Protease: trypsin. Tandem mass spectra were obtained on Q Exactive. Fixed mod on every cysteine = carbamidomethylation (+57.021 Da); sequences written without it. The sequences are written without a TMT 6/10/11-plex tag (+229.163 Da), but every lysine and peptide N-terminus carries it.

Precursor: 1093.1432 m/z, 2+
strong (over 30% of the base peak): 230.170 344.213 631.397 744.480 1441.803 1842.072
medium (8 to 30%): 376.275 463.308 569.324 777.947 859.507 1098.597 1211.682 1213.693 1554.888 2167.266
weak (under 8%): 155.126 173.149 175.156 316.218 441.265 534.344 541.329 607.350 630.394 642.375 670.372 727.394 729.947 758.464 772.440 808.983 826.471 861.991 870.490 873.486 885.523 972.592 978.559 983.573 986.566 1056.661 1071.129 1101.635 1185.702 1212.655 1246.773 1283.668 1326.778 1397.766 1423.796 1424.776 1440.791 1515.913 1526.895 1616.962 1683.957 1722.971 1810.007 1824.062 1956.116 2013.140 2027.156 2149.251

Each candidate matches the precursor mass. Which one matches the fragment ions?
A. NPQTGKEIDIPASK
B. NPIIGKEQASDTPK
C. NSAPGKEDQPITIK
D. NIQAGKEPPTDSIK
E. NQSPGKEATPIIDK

NPQTGKEIDIPASK, listed as A.

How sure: 0.99
Peak annotations:
- 1441.803: b9+
- 1842.072: y13+
- 631.397: y4+
- 744.480: y5+
- 230.170: tag ion
- 344.213: b1+
- 1554.888: b10+
- 463.308: y2+
- 376.275: y1+
- 1213.693: b7+
- 859.507: y6+
- 777.947: b10++
- 569.324: b3+
- 316.218: a1+
- 972.592: y7+
- 670.372: b4+
- 1515.913: y10+
- 808.983: y11++
- 1326.778: b8+
- 1616.962: y11+
- 1101.635: y8+
- 1824.062: y13-H2O+
- 758.464: y10++
- 861.991: b12++
- 1185.702: a7+
- 607.350: b7++
- 441.265: b2+
- 642.375: a4+
- 541.329: a3+
- 1424.776: b9-NH3+
- 1526.895: a10+
- 534.344: y3+
- 729.947: y9++
- 870.490: int(PQTGKE)
- 727.394: b5+
- 1722.971: b12+
- 1810.007: b13+
- 1423.796: b9-H2O+
- 826.471: b11++